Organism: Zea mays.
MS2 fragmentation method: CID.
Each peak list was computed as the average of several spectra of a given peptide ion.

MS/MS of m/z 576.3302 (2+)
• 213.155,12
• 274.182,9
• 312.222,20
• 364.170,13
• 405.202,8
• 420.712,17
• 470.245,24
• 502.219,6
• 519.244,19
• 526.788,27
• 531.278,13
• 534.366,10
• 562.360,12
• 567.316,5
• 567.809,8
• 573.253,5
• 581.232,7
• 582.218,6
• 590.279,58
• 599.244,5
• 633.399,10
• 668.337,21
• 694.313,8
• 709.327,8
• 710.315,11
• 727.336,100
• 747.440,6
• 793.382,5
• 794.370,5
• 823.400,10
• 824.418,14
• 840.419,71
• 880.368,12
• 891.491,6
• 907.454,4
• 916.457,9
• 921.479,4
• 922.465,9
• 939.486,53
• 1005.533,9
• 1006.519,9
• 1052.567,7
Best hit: VLVLHANSGNK
Probability correct: 99%
Also possible: none
Modified residues: none
Monoisotopic mass: 1150.6459 Da
Bond coverage: 9 of 10
Stretches of unproven order: S8-G9
Ion assignments:
213.155: b2
312.222: b3
364.170: y7^2+
405.202: y4
420.712: y8^2+
470.245: y9^2+
502.219: y5-NH3
519.244: y5
526.788: y10^2+
534.366: a5
562.360: b5
567.316: parent-H2O^2+
567.809: parent-NH3^2+
573.253: y6-NH3
590.279: y6
633.399: b6
709.327: y7-H2O
710.315: y7-NH3
727.336: y7
747.440: b7
823.400: y8-NH3
840.419: y8
891.491: b9
921.479: y9-H2O
922.465: y9-NH3
939.486: y9
1005.533: b10
1052.567: y10